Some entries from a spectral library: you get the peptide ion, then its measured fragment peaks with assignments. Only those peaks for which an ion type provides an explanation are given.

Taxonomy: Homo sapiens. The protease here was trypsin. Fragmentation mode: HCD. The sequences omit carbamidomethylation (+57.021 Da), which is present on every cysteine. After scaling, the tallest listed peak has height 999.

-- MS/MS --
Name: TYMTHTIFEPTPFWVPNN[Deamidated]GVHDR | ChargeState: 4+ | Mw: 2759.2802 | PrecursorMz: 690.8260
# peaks
- 102.055: 71 "imm. E"
- 110.072: 127 "imm. H"
- 120.081: 330 "imm. F"
- 136.076: 279 "imm. Y"
- 159.092: 295 "imm. W"
- 171.113: 128 "internal-PT-CO"
- 175.119: 260 "y1"
- 181.097: 69 "internal-PT-H2O"
- 199.108: 86 "internal-PT"
- 212.103: 61 "internal-PN"
- 217.134: 373 "internal-PF-CO"
- 237.123: 338 "a2"
- 239.114: 93 "internal-TH"
- 245.128: 364 "internal-PF"
- 265.118: 74 "b2"
- 277.118: 48 "internal-FE"
- 290.146: 51 "y2"
- 327.129: 53 "internal-PNN[Deamidated]"
- 334.155: 113 "internal-FW"
- 427.207: 108 "y3"
- 431.207: 287 "internal-PFW"
- 446.700: 60 "y8-NH3^2+"
- 455.213: 321 "y8^2+"
- 504.746: 55 "y9^2+"
- 530.279: 81 "internal-PFWV"
- 566.273: 56 "y5-NH3"
- 583.295: 363 "y5"
- 634.269: 56 "b5"
- 698.323: 104 "y6"
- 717.303: 102 "b6-H2O"
- 735.310: 166 "b6"
- 812.367: 154 "y7"
- 830.388: 99 "b7-H2O"
- 848.399: 84 "b7"
- 891.413: 49 "y8-H2O"
- 909.418: 999 "y8"
- 977.454: 49 "b8-H2O"
- 995.458: 59 "b8"
- 1008.493: 133 "y9"
- 1124.508: 111 "b9"
- 1194.574: 90 "y10"
Confidence: firm, 99%